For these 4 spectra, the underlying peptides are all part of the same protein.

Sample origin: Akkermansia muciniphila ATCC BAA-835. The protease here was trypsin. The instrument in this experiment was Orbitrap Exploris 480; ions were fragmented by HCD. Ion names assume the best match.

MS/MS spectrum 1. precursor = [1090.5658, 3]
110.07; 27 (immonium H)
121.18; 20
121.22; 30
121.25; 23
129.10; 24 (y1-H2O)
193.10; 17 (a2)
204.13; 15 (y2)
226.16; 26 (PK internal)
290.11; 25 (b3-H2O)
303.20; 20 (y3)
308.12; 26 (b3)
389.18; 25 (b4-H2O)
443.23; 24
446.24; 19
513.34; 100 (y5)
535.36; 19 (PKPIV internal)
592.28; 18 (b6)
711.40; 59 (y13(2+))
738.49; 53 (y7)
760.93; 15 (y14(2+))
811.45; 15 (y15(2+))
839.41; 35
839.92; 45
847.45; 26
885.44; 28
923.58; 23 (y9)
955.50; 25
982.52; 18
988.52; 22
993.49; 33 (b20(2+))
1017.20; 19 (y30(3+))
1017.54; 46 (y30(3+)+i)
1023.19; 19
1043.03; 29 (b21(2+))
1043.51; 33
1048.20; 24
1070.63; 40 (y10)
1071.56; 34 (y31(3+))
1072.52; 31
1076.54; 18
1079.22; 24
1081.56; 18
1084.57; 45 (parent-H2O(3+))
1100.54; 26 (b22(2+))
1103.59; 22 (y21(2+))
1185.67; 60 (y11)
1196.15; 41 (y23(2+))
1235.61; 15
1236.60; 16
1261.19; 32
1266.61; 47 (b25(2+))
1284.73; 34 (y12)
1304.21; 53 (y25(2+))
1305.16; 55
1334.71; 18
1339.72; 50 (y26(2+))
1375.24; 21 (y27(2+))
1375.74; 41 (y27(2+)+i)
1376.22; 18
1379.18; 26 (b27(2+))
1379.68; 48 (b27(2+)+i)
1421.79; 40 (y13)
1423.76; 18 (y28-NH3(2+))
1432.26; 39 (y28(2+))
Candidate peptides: {"GYSVNAASEGKDALGEVTVHVDFGQPKPIVGK": 0.99}

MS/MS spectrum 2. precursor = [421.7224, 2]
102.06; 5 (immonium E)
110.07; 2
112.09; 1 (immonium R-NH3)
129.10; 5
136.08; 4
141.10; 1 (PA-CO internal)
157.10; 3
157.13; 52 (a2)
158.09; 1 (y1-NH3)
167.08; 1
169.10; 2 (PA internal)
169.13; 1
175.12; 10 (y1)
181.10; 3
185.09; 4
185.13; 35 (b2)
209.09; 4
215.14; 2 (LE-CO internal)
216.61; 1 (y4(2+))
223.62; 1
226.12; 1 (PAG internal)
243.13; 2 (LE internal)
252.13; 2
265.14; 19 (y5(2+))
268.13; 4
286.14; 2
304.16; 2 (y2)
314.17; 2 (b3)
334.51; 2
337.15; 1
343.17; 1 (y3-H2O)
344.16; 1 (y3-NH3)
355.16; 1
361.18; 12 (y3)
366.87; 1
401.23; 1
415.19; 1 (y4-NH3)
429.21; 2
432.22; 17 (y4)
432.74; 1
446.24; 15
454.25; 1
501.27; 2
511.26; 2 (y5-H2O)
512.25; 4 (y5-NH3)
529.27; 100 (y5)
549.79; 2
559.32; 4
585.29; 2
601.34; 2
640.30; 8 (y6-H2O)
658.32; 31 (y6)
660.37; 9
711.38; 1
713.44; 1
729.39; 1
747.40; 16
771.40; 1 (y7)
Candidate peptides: {"ALEPAGER": 0.99}

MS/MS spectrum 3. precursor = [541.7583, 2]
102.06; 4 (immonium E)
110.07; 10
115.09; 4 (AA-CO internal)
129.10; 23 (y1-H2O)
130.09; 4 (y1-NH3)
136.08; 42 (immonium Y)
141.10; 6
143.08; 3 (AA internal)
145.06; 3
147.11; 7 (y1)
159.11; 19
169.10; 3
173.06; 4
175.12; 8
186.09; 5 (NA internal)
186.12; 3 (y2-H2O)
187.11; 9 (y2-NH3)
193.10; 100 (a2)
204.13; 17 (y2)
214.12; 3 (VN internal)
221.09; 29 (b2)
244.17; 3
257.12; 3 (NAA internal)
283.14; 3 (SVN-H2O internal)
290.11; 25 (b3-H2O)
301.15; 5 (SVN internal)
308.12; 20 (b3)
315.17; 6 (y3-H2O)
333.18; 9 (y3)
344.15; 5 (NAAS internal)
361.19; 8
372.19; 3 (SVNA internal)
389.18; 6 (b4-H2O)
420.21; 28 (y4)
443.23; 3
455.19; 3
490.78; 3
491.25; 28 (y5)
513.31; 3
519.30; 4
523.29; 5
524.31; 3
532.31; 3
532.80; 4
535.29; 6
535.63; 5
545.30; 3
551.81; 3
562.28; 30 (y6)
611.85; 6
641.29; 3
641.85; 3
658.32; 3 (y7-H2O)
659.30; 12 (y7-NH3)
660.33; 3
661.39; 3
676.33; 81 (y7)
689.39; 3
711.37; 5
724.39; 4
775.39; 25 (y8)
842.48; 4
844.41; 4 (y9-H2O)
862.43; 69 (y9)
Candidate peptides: {"GYSVNAASEGK": 0.99}

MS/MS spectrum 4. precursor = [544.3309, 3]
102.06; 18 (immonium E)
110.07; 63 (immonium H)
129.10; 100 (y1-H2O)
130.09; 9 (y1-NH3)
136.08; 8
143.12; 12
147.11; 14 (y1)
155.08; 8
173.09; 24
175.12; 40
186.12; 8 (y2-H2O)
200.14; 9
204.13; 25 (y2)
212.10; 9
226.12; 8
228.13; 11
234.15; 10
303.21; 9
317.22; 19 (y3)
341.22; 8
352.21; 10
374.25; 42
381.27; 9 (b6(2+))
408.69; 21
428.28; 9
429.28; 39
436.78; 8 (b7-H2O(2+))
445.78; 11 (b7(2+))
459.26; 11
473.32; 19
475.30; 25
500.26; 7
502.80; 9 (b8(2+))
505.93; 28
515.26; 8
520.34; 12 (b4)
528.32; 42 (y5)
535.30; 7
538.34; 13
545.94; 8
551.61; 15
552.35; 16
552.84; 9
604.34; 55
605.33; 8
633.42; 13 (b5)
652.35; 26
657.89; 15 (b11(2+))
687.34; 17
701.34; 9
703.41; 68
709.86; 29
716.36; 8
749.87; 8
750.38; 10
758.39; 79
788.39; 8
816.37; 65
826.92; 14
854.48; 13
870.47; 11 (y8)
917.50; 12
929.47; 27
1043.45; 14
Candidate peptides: {"IIRHLKENVPNIGK": 0.99}

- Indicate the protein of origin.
  2-isopropylmalate synthase (leuA, B2ULC1).

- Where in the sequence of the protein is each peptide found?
  ALEPAGER (87-94), IIRHLKENVPNIGK (184-197), GYSVNAASEGK (449-459), GYSVNAASEGKDALGEVTVHVDFGQPKPIVGK (449-480).

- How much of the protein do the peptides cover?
  54 of 518 amino acid residues (10%).